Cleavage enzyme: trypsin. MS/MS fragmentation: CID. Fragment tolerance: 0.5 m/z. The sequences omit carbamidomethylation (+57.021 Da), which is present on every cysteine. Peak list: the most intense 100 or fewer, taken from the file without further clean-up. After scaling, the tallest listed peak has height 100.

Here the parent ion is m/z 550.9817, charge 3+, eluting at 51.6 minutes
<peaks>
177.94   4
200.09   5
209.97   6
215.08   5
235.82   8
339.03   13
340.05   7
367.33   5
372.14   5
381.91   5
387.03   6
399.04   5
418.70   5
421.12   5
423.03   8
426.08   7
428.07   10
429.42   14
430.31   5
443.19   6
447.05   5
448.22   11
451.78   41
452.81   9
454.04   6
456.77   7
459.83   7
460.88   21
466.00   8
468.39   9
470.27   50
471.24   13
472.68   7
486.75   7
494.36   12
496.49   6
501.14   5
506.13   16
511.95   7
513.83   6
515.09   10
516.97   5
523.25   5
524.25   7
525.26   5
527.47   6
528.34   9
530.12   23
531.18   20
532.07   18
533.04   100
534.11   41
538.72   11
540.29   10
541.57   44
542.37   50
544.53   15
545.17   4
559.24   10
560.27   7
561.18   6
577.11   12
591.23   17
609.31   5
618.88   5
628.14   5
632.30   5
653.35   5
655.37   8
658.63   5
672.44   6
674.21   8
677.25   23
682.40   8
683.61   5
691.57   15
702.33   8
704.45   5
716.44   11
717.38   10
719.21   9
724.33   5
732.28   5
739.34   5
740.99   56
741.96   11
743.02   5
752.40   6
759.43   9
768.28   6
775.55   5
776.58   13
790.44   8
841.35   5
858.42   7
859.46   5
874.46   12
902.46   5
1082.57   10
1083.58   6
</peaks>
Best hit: VAVQTEHGLFVPVVR, 99%
Modifications: none | Chemical formula: C76H123N21O20 | Theoretical neutral mass: 1649.9253 Da | Error: -1.2 ppm | Cleavages seen: 7 of 14 | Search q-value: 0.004 | Peptide ends: one end was not made by the enzyme
Ion assignments: y4(2+) 235.82, b9(2+) 468.39, y4 470.27, y4+i 471.24, y13(3+) 494.36, b10-H2O(2+) 533.04, b10(2+) 541.57, y10(2+) 577.11, b11(2+) 591.23, y12(2+) 691.57, y6 716.44, y13(2+) 740.99, y14(2+) 776.58, b10 1082.57, b10+i 1083.58